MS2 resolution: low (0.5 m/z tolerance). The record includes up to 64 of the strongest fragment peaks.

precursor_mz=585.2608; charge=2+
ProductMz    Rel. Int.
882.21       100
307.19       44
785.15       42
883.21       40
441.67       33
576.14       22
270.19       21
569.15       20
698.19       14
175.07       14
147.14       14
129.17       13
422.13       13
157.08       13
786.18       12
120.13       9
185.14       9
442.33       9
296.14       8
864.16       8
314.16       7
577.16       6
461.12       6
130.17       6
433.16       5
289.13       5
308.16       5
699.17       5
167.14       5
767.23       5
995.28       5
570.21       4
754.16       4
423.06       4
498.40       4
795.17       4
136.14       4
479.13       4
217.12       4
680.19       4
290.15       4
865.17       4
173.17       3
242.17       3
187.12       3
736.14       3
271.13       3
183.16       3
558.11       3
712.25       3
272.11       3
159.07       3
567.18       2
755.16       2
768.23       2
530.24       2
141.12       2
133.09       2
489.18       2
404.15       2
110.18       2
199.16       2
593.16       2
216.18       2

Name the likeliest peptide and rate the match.
SSLPSEFDC[+57.0215]K
Assignment confidence: 99%

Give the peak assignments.
y1 147.14
y2 307.19
y3 422.13
y4 569.15
y5 698.19
y6 785.15
y7 882.21
y7++ 441.67
b2 175.07
y1-H2O 129.17
y2-H2O 289.13
y3-H2O 404.15
y5-H2O 680.19
y6-H2O 767.23
b2-H2O 157.08
b3-H2O 270.19
p-H2O++ 576.14
Imm-F 120.13
y3 iso1 423.06
y4 iso1 570.21
y5 iso1 699.17
y6 iso1 786.18
y7 iso1 883.21